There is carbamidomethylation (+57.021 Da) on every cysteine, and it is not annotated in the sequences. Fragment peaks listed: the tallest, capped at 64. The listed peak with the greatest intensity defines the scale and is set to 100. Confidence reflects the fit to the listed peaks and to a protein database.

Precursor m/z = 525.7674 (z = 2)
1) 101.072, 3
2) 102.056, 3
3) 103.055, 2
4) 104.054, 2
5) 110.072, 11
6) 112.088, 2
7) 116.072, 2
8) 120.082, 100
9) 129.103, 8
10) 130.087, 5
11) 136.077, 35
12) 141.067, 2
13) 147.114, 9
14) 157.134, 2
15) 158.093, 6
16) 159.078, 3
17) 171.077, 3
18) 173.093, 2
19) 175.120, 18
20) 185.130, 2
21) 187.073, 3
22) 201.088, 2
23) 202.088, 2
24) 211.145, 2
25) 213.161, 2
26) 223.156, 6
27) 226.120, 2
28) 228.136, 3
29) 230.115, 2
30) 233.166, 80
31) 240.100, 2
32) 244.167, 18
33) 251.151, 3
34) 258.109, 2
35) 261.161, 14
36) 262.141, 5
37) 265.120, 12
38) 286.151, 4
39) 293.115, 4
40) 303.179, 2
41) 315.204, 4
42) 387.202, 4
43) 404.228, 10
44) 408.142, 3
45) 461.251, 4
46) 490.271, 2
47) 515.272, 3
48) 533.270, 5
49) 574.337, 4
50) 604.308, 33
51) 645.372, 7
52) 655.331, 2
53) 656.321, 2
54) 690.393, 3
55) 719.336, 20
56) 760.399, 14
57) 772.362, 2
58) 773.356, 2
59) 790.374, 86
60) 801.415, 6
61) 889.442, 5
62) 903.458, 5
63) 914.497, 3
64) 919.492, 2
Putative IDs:
* FIADAETQR (confidence 99%)
Formula: C45H71N13O16
Explained intensity: 67%
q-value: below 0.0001
Source protein: Dihydrolipoyl dehydrogenase (LPD1, Q59RQ6)
Residues: 424-432
Order taken from the database: none
Assigned peaks:
  101.07 imm(Q)
  102.06 imm(E)
  112.09 imm(R-NH3)
  120.08 imm(F)
  157.13 internal IA-CO
  158.09 y_1-NH3
  159.08 internal AD-CO
  173.09 internal AE-CO
  175.12 y_1
  185.13 internal IA
  187.07 internal AD
  201.09 internal AE
  230.12 internal TQ
  233.17 a_2
  258.11 internal ADA
  261.16 b_2
  286.15 y_2-NH3
  303.18 y_2
  387.20 y_3-NH3
  404.23 y_3
  533.27 y_4
  604.31 y_5
  719.34 y_6
  772.36 y_7-H2O
  790.37 y_7
  903.46 y_8
Apparently also in the isolation window: YEDALNATR (2+), giving b_2 293.12, b_3 408.14, y_4 461.25, y_5 574.34, y_6 645.37, y_7 760.40, y_8 889.44

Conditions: The sample under study is from Candida albicans. Recorded for this sample: material: isolated mitochondria; extract: FASP trypsin digest. Proteins were digested with trypsin. For these measurements the instrument was LTQ Orbitrap Elite and fragmentation was done by HCD.